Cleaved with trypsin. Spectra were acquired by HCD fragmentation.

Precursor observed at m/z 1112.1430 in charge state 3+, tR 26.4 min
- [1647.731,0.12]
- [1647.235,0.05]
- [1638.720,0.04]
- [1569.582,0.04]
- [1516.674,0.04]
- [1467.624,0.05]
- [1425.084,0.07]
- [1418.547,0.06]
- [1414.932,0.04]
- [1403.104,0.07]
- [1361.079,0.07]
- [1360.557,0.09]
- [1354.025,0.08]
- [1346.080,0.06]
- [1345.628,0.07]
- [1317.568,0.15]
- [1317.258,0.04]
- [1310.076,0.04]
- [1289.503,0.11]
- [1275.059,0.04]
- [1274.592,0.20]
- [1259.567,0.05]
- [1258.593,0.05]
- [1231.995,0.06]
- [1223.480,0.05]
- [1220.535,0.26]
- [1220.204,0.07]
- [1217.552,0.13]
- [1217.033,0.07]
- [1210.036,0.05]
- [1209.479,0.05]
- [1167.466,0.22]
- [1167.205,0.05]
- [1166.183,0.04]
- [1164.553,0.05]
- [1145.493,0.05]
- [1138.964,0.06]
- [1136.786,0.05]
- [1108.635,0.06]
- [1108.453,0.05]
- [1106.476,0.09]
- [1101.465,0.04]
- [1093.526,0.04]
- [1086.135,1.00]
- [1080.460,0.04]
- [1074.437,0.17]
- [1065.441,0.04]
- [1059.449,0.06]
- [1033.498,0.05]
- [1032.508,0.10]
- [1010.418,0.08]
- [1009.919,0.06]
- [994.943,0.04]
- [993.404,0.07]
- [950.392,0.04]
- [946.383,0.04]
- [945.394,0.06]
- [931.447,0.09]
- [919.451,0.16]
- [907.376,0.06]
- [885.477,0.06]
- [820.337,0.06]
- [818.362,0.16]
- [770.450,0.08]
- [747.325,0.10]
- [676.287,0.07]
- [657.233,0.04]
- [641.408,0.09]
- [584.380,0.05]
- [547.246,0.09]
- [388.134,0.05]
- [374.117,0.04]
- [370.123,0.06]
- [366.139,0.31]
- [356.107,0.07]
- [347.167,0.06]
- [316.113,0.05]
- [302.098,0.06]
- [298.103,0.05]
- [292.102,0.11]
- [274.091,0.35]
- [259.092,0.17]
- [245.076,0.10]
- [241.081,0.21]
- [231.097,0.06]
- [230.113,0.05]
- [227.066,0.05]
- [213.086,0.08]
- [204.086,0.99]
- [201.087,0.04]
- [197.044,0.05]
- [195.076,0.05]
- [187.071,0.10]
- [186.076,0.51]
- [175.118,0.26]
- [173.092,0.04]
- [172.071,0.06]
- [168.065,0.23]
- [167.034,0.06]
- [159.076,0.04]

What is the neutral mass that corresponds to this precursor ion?
The calculation (m/z − 1.00728) × 3 returns 3333.407 Da.

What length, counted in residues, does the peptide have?
Its length is 32 residues.

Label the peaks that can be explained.
172.071,b2
175.118,y1
347.167,y3
547.246,y5
676.287,y6
747.325,y7
818.362,y8
931.447,y9
1106.476,prec-17^3+
1217.033,y23^2+
1274.592,y13
1310.076,y25^2+
1345.628,y14
1403.104,y27^2+
1467.624,y28^2+

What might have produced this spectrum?
GNTQEDAADGEQREEEETAGGQTLAAEAEGDR
Assignment confidence: very high
Could also be: none